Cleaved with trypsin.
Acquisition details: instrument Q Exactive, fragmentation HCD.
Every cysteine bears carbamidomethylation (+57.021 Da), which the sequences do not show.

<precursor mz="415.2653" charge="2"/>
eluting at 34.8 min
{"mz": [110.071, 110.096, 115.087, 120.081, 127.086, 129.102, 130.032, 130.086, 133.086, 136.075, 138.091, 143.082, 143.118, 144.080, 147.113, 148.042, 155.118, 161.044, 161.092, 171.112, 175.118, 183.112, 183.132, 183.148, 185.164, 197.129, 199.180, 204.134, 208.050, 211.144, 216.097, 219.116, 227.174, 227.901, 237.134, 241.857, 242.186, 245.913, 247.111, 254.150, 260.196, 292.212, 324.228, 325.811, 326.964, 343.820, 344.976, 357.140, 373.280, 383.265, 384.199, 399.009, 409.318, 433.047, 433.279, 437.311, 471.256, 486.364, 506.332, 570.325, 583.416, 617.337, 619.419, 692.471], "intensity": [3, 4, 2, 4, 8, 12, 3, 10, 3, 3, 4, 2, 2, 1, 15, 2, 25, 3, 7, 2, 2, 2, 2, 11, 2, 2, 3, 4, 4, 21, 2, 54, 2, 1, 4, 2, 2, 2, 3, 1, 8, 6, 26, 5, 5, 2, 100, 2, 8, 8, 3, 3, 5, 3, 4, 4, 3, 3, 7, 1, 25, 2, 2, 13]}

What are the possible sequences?
M(ox)VPILIK 99%

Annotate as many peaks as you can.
[(219.116, "a(2)+"), (324.228, "internal-PIL"), (583.416, "y(5)+"), (147.113, "y(1)+"), (129.102, "y(1)-H2O+"), (130.086, "y(1)-NH3+"), (373.280, "y(3)+"), (383.265, "prec-CH4SO++"), (260.196, "y(2)+"), (506.332, "b(5)-CH4SO+"), (292.212, "y(5)++"), (437.311, "internal-PILI"), (247.111, "b(2)+"), (486.364, "y(4)+"), (619.419, "b(6)-CH4SO+"), (183.112, "b(2)-CH4SO+"), (242.186, "y(2)-H2O+"), (570.325, "b(5)+")]

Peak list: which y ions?
y1, y2, y3, y4 and y5.

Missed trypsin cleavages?
Zero missed sites.